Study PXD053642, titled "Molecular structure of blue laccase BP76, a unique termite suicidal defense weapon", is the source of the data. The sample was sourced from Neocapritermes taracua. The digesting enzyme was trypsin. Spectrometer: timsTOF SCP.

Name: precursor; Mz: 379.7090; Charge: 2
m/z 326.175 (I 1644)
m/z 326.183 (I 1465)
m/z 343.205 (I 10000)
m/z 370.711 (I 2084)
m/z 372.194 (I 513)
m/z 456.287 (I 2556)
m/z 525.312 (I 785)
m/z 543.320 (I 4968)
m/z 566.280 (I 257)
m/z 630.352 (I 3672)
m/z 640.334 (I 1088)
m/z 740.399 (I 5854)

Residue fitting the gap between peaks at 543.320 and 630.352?
Peak-to-peak difference 87.032; matches serine (S), residue mass 87.032.

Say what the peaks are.
y3 = 343.205, y4 = 456.287, y5 = 543.320, y6 = 630.352, y3-17 = 326.183, y5-18 = 525.312, precursor-18^2 = 370.711

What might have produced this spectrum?
QSSLPAR (0.99)

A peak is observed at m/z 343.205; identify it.
m/z 343.205, ion y3, the last 3 residues (PAR), charge 1+.

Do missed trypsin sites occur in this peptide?
None.

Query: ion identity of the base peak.
m/z 343.205: y3, the last 3 residues (PAR), charge 1+.

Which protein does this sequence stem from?
Laccase BP76 (A0A0S3AND7), residues 580 to 586.